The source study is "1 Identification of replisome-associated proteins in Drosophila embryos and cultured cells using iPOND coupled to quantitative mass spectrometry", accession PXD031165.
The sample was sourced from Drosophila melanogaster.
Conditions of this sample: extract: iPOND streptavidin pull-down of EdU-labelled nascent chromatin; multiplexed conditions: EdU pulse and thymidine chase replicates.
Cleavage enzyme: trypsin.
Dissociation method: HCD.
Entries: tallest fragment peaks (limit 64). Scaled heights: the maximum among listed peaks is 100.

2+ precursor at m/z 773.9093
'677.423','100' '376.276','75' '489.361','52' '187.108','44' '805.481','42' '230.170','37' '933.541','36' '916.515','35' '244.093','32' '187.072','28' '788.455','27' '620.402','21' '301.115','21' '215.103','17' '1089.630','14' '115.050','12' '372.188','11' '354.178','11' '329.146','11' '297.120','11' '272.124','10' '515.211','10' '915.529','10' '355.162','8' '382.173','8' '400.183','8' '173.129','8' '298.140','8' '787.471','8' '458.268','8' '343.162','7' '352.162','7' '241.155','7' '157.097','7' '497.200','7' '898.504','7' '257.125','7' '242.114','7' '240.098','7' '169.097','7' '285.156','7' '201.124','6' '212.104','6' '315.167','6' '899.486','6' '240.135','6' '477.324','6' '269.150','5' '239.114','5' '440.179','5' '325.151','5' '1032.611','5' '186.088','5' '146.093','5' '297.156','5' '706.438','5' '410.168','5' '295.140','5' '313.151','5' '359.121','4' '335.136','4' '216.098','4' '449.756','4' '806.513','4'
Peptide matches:
  DVGGEGVQQGMLK(tmt), confident
PTMs: a TMT 6/10/11-plex tag on K13 | Monoisotopic mass: 1545.8024 Da | Precursor error: +1.1 ppm | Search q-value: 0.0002 | Measured neutral mass: 1545.804 Da | Order taken from the database: D1-V2
Fragment assignments: [(115.050, "int(GG)"), (157.097, "int(VG)"), (186.088, "int(QG)"), (187.072, "int(GE)"), (187.108, "a2"), (215.103, "b2"), (230.170, "whole tag"), (244.093, "int(GGE)"), (257.125, "int(QQ)"), (272.124, "b3"), (285.156, "int(GVQ)"), (301.115, "int(GGEG)"), (329.146, "b4"), (343.162, "int(VGGE)"), (376.276, "y1"), (440.179, "b5-H2O"), (489.361, "y2"), (497.200, "b6-H2O"), (515.211, "b6"), (620.402, "y3"), (677.423, "y4"), (788.455, "y5-NH3"), (805.481, "y5"), (916.515, "y6-NH3"), (933.541, "y6"), (1032.611, "y7"), (1089.630, "y8")]